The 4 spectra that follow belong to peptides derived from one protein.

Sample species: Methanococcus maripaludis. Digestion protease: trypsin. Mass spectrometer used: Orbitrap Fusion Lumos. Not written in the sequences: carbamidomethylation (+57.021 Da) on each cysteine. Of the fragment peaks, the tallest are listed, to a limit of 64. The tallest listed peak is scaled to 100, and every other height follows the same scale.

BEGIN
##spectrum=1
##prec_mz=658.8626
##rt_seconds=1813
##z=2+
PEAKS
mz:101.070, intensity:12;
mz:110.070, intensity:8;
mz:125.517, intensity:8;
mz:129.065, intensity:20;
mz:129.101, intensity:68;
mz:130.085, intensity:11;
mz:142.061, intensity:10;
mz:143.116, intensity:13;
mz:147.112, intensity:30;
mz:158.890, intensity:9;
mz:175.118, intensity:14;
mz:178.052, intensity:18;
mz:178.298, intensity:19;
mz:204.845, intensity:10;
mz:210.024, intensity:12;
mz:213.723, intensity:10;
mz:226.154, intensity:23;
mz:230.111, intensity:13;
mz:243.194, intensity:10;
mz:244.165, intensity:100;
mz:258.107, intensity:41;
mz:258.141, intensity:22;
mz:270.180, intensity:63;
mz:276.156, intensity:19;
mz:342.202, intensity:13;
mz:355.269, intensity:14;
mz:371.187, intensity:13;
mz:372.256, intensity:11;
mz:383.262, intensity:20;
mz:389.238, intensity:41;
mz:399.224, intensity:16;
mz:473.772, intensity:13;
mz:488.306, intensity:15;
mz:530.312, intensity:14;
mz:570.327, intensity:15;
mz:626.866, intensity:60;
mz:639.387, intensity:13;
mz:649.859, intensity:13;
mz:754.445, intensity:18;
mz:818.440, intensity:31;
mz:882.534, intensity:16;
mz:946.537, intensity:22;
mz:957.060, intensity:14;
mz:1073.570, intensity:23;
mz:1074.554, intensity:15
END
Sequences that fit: {"GAELKAEM(ox)VKPK": "confident"}
Annotated peaks: y1+ 147.112, y2+ 244.165, y3+ 372.256, y7+ 818.440, y8+ 946.537, y8++ 473.772, y9++ 530.312, b2+ 129.065, b3+ 258.107, b4+ 371.187, b6+ 570.327, b10+ 1073.570, y1-H2O+ 129.101, y1-NH3+ 130.085, y2-H2O+ 226.154, y7-CH4SO+ 754.445, y8-CH4SO+ 882.534, a2+ 101.070, a3+ 230.111, precursor-CH4SO++ 626.866, precursor-H2O++ 649.859

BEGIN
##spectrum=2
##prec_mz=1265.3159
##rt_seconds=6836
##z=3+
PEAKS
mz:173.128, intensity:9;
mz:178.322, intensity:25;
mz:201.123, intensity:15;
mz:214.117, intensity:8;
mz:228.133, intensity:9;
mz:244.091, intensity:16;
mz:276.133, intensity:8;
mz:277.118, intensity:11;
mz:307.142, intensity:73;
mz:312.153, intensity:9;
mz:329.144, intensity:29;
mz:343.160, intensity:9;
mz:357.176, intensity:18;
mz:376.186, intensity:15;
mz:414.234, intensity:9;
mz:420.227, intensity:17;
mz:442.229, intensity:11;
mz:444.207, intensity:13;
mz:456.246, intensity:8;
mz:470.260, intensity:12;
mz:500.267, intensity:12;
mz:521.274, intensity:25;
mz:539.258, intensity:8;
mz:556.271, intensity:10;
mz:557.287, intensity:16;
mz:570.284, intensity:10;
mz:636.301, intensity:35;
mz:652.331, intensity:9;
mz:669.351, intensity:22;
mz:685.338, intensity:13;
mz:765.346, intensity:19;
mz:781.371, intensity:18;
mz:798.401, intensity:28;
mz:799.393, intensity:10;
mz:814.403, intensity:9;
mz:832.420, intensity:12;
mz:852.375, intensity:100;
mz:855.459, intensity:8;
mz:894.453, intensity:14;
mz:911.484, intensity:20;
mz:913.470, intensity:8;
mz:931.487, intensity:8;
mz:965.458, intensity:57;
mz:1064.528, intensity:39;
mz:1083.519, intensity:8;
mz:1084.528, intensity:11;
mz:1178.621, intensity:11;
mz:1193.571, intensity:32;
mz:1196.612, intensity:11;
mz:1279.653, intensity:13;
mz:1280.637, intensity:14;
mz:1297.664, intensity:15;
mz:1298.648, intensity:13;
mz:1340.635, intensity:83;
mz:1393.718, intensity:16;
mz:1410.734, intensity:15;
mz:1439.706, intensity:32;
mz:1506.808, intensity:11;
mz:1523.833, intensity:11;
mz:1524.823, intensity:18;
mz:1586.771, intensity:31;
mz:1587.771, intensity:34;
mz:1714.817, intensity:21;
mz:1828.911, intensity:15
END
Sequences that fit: {"VNDINLEIGDLTLISLDQLQFVFEVISEDTICK": "confident"}
Annotated peaks: y2+ 307.142, y3+ 420.227, y4+ 521.274, y5+ 636.301, y6+ 765.346, y7+ 852.375, y8+ 965.458, y9+ 1064.528, y10+ 1193.571, y11+ 1340.635, y12+ 1439.706, y13+ 1586.771, y14+ 1714.817, b2+ 214.117, b3+ 329.144, b4+ 442.229, b5+ 556.271, b6+ 669.351, b7+ 798.401, b8+ 911.484, b10+ 1083.519, b11+ 1196.612, b12+ 1297.664, b13+ 1410.734, b14+ 1523.833, b6-NH3+ 652.331, b7-NH3+ 781.371, b8-NH3+ 894.453, b12-H2O+ 1279.653, b12-NH3+ 1280.637, b13-NH3+ 1393.718, b14-NH3+ 1506.808, a4+ 414.234, int. IS-CO 173.128, int. IS 201.123, int. IN 228.133, int. DQ 244.091, int. QF 276.133, int. FE 277.118, int. NDI 343.160, int. NLE 357.176, int. VFE 376.186, int. SLDQ 444.207, int. DINL 456.246, int. INLE 470.260, b10+ 13C 1084.528, y13+ 13C 1587.771

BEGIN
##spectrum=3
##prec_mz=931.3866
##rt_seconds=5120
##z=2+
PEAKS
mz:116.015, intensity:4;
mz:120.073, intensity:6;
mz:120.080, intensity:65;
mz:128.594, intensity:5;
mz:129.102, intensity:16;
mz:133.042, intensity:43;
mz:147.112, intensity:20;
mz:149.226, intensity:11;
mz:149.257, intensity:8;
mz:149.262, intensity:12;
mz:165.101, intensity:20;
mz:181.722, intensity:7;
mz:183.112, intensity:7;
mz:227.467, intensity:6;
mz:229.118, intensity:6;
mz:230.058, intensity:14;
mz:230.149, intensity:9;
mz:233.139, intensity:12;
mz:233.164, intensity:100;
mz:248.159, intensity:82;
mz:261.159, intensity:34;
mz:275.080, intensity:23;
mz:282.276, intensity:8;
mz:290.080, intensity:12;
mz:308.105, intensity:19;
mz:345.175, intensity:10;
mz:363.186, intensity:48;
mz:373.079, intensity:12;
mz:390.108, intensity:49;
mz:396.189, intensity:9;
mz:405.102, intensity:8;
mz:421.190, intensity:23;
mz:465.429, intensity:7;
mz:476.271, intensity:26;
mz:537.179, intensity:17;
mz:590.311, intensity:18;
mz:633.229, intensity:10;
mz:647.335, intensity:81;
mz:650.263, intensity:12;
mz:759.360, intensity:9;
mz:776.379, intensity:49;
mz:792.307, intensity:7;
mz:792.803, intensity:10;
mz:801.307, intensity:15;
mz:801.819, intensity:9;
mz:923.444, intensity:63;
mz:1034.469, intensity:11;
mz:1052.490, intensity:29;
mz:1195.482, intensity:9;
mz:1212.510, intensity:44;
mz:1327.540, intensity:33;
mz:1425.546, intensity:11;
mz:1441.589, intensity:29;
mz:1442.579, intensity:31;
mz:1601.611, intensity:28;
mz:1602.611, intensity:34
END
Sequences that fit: {"IFCNDCEFEGNLDTK": "confident"}
Annotated peaks: y1+ 147.112, y2+ 248.159, y3+ 363.186, y4+ 476.271, y5+ 590.311, y6+ 647.335, y7+ 776.379, y8+ 923.444, y9+ 1052.490, y10+ 1212.510, y11+ 1327.540, y12+ 1441.589, y13+ 1601.611, y13++ 801.307, b2+ 261.159, b3+ 421.190, b5+ 650.263, y1-H2O+ 129.102, y2-H2O+ 230.149, y3-H2O+ 345.175, y7-NH3+ 759.360, y9-H2O+ 1034.469, y10-NH3+ 1195.482, y13-H2O++ 792.307, y13-NH3++ 792.803, b5-NH3+ 633.229, a2+ 233.164, int. LD 229.118, int. CN 275.080, int. CE 290.080, int. FC 308.105, int. CND 390.108, int. FCND 537.179, imm. F 120.080, imm. C(cam) 133.042, y13+ 13C 1602.611

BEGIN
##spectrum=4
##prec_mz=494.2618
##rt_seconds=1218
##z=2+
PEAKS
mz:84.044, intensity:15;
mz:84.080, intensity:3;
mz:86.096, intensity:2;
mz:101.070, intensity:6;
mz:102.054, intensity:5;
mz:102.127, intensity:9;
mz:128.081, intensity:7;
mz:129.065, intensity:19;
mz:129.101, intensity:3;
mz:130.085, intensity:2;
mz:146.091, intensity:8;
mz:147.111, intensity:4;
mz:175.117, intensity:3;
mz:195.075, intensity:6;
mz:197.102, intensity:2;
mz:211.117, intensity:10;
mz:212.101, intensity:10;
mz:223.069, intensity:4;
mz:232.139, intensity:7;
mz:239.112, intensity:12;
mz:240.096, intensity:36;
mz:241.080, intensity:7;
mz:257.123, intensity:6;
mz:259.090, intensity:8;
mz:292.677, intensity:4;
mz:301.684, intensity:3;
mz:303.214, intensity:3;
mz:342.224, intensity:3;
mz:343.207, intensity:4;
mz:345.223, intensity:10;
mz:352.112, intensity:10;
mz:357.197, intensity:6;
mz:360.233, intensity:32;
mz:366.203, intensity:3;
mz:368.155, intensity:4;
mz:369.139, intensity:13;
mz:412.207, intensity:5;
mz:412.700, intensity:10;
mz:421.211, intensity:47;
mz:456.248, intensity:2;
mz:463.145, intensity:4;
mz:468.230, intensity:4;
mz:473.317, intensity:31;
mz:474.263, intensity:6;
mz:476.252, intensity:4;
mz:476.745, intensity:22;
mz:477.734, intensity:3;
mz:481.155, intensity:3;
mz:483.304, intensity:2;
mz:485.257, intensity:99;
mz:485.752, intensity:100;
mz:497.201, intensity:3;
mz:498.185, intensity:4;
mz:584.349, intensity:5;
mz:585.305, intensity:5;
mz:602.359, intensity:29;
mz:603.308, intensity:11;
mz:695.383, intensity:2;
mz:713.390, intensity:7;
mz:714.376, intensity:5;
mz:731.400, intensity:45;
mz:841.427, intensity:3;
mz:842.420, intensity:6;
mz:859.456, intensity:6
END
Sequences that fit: {"QQEELGRK": "confident"}
Annotated peaks: y1+ 147.111, y2+ 303.214, y3+ 360.233, y4+ 473.317, y5+ 602.359, y5++ 301.684, y6+ 731.400, y6++ 366.203, y7+ 859.456, b2+ 257.123, b7++ 421.211, y1-H2O+ 129.101, y1-NH3+ 130.085, y3-H2O+ 342.224, y3-NH3+ 343.207, y5-H2O+ 584.349, y5-H2O++ 292.677, y6-H2O+ 713.390, y6-NH3+ 714.376, y6-H2O++ 357.197, b2-H2O+ 239.112, b2-NH3+ 240.096, b3-H2O+ 368.155, b3-NH3+ 369.139, b4-H2O+ 497.201, b4-NH3+ 498.185, b7-H2O++ 412.207, b7-NH3++ 412.700, a1+ 101.070, precursor-H2O++ 485.257, precursor-NH3++ 485.752, int. EE-H2O 241.080, int. EE 259.090, imm. E-H2O 84.044, imm. K-NH3 84.080, imm. L/I 86.096, imm. E 102.054

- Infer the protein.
  Hydrogenase maturation factor HypA (hypA, Q6M0H0).

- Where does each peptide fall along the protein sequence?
  QQEELGRK (20-27), VNDINLEIGDLTLISLDQLQFVFEVISEDTICK (31-63), GAELKAEMVKPK (64-75), IFCNDCEFEGNLDTK (76-90).

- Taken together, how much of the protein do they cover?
  Coverage = 68/126 residues = 54%.